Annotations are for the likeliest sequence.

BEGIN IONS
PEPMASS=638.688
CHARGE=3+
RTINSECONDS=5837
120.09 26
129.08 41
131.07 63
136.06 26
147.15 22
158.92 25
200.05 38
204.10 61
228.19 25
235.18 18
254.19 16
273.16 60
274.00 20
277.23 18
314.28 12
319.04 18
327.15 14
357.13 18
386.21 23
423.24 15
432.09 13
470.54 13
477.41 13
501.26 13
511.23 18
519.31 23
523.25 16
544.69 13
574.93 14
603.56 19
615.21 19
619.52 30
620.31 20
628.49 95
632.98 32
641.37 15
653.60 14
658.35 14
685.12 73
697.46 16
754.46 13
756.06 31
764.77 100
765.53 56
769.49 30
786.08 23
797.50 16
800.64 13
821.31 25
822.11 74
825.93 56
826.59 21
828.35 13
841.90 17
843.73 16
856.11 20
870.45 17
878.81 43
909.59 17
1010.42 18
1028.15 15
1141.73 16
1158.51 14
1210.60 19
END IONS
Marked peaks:
y1 +K	147.15
y2 +G	204.10
y3 +N[Deamidated]	319.04
y5 +SL	519.31
y6 +T	620.31
y12 2+	628.49
y13 2+ +I	685.12
y14 2+ +C[Carbamidomethyl]	764.77
y16 2+ +NI	878.81
b3 +SAN	273.16
b4 +I	386.21
b16 2+	856.11
y1-H2O	129.08
y5-H2O	501.26
y12-H2O 2+	619.52
y14-H2O 2+	756.06
b6-H2O	641.37
a2	131.07
precursor-H2O 3+	632.98
Interpretation: SANIC[Carbamidomethyl]IGRPVLLTSLN[Deamidated]GK [0.99]
PTMs: carbamidomethylation on C5 and deamidation on N16; Formula: C82H144N24O26S; Calculated mass: 1913.0404 Da; Bond coverage: 10 of 17; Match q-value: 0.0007; Stretches of unproven order: S1-A2, G7-L12, S14-L15

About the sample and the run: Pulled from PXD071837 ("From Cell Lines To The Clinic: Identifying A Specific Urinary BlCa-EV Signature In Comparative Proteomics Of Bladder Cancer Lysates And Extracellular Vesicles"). Source organism: Homo sapiens. Digestion was done with trypsin. Data were collected with HCD fragmentation on Orbitrap Eclipse. Fragment tolerance: 0.5 m/z.